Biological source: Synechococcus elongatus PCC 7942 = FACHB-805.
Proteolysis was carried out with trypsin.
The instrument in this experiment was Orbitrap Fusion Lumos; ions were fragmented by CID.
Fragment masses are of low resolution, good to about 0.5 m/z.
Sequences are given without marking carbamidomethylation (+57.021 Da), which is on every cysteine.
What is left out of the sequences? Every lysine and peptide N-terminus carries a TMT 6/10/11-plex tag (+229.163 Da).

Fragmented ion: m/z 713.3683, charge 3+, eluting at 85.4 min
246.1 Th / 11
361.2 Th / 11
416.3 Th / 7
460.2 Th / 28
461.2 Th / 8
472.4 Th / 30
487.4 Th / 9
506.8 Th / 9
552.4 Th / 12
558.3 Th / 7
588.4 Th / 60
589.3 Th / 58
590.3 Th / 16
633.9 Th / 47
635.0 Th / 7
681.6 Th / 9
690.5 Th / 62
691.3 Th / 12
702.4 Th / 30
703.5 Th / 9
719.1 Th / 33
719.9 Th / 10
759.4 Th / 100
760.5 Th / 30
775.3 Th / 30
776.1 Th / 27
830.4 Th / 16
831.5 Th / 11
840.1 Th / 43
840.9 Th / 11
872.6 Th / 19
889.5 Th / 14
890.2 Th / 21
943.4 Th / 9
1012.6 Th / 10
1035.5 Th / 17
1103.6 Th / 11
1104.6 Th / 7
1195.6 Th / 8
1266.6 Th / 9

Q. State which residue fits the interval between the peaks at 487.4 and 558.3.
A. The residue mass of alanine (A) is 71.0, which matches the gap of 70.9.

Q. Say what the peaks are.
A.
246.1 → y2 +AR
361.2 → y3 +D
460.2 → y4 +V
589.3 → y5 +E
702.4 → y6 +L
759.4 → y7 +G
872.6 → y8 +L
1035.5 → y9 +Y
1195.6 → y10 +C
416.3 → b1 +W
487.4 → b2 +A
558.3 → b3 +A
830.4 → b6 +GTN
943.4 → b7 +L
472.4 → b7++
1103.6 → b8 +C
552.4 → b8++
1266.6 → b9 +Y
633.9 → b9++
690.5 → b10++ +L
719.1 → b11++ +G
775.3 → b12++ +L
840.1 → b13++ +E
889.5 → b14++ +V
681.6 → b10-H2O++
461.2 → y4 M+1
590.3 → y5 M+1
703.5 → y6 M+1
760.5 → y7 M+1
831.5 → b6 M+1
1104.6 → b8 M+1

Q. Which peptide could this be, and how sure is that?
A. WAAGTNLCYLGLEVDAR
Confidence: secure, 99%

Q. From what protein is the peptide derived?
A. N-acetyl-gamma-glutamyl-phosphate reductase (argC, Q31NA6), residues 292 to 308.

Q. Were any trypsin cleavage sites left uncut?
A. Zero.

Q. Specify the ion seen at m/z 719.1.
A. The peak at m/z 719.1 is b11++: the first 11 residues (WAAGTNLCYLG), charge 2+.